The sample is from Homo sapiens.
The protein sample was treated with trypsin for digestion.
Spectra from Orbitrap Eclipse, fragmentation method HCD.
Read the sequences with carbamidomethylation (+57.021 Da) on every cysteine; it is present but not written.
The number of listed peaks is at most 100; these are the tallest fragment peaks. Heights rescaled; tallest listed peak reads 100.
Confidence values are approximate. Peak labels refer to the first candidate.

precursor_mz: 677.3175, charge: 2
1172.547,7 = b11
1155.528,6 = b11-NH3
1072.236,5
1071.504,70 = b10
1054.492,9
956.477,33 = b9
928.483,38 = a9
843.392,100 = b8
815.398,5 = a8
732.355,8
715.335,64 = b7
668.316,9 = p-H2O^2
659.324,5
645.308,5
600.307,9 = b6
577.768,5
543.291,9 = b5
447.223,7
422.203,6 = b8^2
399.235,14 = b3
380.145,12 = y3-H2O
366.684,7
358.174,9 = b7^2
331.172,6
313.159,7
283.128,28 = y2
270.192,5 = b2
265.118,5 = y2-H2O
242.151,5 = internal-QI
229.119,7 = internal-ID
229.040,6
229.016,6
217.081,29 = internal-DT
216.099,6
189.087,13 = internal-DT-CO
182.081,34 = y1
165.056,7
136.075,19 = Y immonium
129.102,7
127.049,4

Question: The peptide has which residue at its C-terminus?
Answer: Y = tyrosine.

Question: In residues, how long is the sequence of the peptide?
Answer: Peptide length = 12 residues.

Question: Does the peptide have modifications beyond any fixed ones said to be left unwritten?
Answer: Negative.

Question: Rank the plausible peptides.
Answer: RIEGSGDQIDTY
Probability correct: 99%